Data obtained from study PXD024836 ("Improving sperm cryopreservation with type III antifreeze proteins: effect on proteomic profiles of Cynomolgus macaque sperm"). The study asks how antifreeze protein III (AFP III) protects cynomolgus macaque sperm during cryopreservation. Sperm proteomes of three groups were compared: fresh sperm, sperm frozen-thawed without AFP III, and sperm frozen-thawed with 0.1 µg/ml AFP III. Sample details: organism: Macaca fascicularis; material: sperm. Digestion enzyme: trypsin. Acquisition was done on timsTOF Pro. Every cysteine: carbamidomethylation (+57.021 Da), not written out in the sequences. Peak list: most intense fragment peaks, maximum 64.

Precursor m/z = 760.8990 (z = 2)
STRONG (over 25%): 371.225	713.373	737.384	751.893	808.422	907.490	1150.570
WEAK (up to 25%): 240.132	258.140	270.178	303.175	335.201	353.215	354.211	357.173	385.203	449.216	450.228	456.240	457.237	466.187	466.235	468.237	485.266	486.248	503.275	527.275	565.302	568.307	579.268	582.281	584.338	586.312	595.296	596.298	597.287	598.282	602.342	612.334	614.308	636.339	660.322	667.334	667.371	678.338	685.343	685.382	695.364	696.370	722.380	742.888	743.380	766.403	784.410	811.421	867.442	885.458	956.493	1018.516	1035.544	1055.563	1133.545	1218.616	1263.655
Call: EKLDQVATAVYQR
Est. probability: 0.99
Formula: C66H109N19O22
Calculated mass: 1519.7995 Da
Bonds covered: 10 of 12
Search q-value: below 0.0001
Neutral mass: 1519.783 Da
Peak identities: y2 (303.175), y3 (466.235), y4 (565.302), y5 (636.339), y6 (737.384), y7 (808.422), y8 (907.490), y9 (1035.544), y10 (1150.570), y11 (1263.655), b2 (258.140), b3 (371.225), b4 (486.248), b5 (614.308), b6 (713.373), b7 (784.410), b8 (885.458), b9 (956.493), b10 (1055.563), b11 (1218.616), y9-17 (1018.516), y10-17 (1133.545), b2-18 (240.132), b3-18 (353.215), b4-18 (468.237), b5-18 (596.298), b6-18 (695.364), b7-18 (766.403), b8-18 (867.442), a5 (586.312), a6 (685.382), prec-18(2+) (751.893), int(LDQ) (357.173), int(LDQV) (456.240), int(KLDQ) (485.266)